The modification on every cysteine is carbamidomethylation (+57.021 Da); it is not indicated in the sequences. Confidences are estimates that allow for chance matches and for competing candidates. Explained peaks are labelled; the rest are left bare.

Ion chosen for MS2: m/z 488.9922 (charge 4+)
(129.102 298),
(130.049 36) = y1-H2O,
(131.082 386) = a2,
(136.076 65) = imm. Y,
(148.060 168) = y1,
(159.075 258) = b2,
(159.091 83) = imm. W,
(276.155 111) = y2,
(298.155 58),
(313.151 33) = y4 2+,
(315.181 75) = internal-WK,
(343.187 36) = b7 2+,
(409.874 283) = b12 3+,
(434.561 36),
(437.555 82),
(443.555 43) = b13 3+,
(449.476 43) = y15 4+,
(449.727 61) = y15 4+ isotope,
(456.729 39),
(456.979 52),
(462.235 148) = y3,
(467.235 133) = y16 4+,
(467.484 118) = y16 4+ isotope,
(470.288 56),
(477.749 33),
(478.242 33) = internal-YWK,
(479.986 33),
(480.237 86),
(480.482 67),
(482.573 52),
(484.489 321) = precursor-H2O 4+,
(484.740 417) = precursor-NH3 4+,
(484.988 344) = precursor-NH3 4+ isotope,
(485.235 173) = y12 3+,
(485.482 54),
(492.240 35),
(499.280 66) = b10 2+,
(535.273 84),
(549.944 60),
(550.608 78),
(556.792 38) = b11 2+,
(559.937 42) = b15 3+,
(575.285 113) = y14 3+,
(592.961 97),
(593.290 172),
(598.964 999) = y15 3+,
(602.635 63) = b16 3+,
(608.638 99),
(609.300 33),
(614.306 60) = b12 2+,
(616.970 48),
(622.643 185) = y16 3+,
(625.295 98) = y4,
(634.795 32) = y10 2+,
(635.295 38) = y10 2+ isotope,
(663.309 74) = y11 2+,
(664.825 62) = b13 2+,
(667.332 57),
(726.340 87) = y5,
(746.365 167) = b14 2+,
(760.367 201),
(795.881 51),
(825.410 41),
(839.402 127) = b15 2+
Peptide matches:
* SAANRKGPSKDDTYWKE [0.99]
Intensity explained: 74%
Bond coverage: 13 of 16

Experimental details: Fragmentation = HCD. The sample consists of synthetic peptides.